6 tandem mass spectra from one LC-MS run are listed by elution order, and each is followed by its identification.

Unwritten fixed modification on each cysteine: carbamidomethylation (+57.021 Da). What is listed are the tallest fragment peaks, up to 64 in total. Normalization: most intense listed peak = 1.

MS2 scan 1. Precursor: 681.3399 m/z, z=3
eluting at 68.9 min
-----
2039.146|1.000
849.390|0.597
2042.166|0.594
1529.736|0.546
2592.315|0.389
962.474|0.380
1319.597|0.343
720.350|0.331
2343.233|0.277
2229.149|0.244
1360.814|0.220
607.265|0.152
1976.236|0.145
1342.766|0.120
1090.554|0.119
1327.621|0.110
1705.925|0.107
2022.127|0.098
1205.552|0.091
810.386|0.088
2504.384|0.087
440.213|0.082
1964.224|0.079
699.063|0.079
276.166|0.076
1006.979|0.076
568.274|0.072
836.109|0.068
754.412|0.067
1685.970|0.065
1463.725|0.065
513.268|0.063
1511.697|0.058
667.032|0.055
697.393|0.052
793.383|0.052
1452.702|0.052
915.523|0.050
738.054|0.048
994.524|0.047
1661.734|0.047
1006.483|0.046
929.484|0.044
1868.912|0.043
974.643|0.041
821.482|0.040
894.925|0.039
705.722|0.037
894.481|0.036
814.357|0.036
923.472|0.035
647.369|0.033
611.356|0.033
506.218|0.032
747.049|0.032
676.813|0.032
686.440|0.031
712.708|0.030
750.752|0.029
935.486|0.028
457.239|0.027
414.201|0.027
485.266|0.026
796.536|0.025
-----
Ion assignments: y2 at 276.166; b4 at 414.201; int PLND at 440.213; y4 at 506.218; b5 at 513.268; int PLNDQ at 568.274; y5 at 607.265; y6 at 720.350; y7 at 849.390; y8 at 962.474; y10 at 1205.552; y11 at 1319.597; y13 at 1529.736
Best hit: ADLNVPLNDQLEITDDTR (high)

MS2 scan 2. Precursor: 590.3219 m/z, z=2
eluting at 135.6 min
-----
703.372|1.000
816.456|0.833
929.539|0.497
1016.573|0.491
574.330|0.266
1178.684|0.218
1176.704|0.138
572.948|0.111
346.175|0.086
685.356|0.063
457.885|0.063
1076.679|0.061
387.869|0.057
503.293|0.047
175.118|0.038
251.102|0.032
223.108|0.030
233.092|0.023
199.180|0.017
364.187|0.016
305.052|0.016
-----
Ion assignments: y1 at 175.118; a2 at 223.108; b2-H2O at 233.092; b2 at 251.102; b3-H2O at 346.175; b3 at 364.187; y4 at 503.293; y5 at 574.330; y6-H2O at 685.356; y6 at 703.372; y7 at 816.456; y8 at 929.539; y9 at 1016.573
Best hit: YSLIEANTIR (high)

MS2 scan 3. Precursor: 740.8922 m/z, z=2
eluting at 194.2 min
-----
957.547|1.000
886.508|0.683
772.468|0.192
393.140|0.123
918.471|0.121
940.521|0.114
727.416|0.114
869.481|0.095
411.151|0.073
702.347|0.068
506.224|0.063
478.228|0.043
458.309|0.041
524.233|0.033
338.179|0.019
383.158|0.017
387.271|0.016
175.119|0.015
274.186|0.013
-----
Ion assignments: y1 at 175.119; y2 at 274.186; a4 at 383.158; y3 at 387.271; b4-H2O at 393.140; b4 at 411.151; y4 at 458.309; b5-H2O at 506.224; b5 at 524.233; y7 at 772.468; y8-NH3 at 869.481; y8 at 886.508; y9-NH3 at 940.521; y9 at 957.547
Best hit: [Gln->pyro-Glu]-QDPSLANSNIALVR (high)

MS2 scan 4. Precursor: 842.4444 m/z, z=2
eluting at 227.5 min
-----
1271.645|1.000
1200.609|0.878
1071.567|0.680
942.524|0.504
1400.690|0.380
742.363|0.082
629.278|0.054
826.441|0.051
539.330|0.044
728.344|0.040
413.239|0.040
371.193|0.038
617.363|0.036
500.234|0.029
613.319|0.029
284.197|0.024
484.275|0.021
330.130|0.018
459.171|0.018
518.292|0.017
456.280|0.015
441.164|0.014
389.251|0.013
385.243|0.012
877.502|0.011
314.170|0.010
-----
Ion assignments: b3 at 284.197; int LEA at 314.170; int EAE at 330.130; int GLEA at 371.193; a4 at 385.243; y3 at 389.251; b4 at 413.239; a5 at 456.280; int EAEE at 459.171; b5 at 484.275; y4 at 518.292; b6 at 613.319; y5 at 617.363; b7 at 742.363; y8 at 942.524; y9 at 1071.567; y10 at 1200.609; y11 at 1271.645; y12 at 1400.690
Best hit: LGLEAEEVPEVETLR (high)

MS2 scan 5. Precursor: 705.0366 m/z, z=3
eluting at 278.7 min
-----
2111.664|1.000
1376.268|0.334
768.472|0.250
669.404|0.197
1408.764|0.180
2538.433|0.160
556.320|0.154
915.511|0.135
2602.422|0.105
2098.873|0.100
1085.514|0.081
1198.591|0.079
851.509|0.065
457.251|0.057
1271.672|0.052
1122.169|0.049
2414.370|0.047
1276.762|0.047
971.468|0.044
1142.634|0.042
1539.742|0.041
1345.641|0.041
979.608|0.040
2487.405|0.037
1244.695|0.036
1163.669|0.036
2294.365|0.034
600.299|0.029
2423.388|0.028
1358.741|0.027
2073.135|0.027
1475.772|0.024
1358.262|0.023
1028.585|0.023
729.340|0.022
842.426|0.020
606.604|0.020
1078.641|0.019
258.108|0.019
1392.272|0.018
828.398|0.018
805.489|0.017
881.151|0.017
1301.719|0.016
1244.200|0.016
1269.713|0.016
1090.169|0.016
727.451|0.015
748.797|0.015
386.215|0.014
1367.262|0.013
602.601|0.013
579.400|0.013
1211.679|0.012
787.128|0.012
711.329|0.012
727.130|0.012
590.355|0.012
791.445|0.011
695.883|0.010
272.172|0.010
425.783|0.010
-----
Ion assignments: b3 at 258.108; y2 at 272.172; y3 at 386.215; y4 at 457.251; y5 at 556.320; b7 at 600.299; y6 at 669.404; b8-H2O at 711.329; b8 at 729.340; y7 at 768.472; b9 at 842.426; y8-CH4SO at 851.509; y8 at 915.511; b10 at 971.468; y9 at 1028.585; y10-CH4SO at 1078.641; b11 at 1085.514; y10 at 1142.634; b12 at 1198.591; y11 at 1271.672; b13 at 1345.641
Best hit: AGELSAAELENLM[Oxidation]VIVANPR (high)

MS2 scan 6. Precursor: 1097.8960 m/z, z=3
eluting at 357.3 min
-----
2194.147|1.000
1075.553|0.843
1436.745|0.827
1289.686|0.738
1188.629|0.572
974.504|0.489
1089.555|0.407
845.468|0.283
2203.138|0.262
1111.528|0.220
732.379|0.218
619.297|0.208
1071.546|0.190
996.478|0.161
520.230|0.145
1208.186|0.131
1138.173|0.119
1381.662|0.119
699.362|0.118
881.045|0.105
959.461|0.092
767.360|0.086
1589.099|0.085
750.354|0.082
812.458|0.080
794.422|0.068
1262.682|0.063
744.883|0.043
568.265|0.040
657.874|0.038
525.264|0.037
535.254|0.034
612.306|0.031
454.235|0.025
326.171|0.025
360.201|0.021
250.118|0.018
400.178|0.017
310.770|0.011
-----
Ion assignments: a2 at 250.118; int PLD at 326.171; y4 at 360.201; y5 at 520.230; int PLDQA at 525.264; y6 at 619.297; y7 at 732.379; y8 at 845.468; y9 at 974.504; b11-H2O at 1071.546; y10 at 1075.553; b11 at 1089.555; y11 at 1188.629; y12 at 1289.686; y13 at 1436.745; y20 at 2203.138
Best hit: NYPSAGSSVLLPLDQANQFTLTEILVCGGAR (fairly high)

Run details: Sample from Physcomitrium patens. Digest: trypsin. What were the spectra measured on? LTQ Orbitrap Velos.